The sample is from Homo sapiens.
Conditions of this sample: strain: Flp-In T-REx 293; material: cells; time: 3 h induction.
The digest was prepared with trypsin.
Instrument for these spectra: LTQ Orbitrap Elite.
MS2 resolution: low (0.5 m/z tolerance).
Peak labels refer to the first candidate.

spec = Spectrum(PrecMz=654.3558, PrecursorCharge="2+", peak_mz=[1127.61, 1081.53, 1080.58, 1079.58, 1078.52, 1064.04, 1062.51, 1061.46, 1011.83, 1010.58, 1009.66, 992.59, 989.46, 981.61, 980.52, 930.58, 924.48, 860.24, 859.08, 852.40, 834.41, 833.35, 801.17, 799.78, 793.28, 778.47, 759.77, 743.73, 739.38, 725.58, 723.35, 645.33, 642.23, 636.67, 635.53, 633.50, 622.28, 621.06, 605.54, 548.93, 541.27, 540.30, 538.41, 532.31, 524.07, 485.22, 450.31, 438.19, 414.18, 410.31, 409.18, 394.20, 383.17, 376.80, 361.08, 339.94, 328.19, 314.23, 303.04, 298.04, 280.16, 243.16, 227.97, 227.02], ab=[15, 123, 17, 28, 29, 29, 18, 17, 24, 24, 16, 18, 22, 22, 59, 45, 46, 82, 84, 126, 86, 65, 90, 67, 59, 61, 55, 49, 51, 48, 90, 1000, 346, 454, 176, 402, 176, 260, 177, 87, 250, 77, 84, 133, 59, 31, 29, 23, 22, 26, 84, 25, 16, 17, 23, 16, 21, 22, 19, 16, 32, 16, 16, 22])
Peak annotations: 280.16 is y2, 409.18 is y3, 723.35 is y5, 852.40 is y6, 980.52 is y7, 1081.53 is y8, 541.27 is y8^2+, 227.02 is b2, 328.19 is b3, 1127.61 is b9, 834.41 is y6-18, 532.31 is y8-18^2+, 438.19 is b4-18, 1010.58 is b8-18, 645.33 is prec-18^2+, 410.31 is y3 isotope, 981.61 is y7 isotope
Matches:
- LLTQEQWEVR[Label:13C(6)] | 0.99
Modifications: a heavy SILAC label on R10
Calculated monoisotopic mass: 1306.6977 Da
Precursor error: -0.5 ppm
Intensity explained: 37%
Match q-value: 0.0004
Source protein: TATA-binding protein-associated factor 172 (BTAF1, O14981)
Position in protein: 397-406
Protein's organism: Homo sapiens
Neutral mass: 1306.697 Da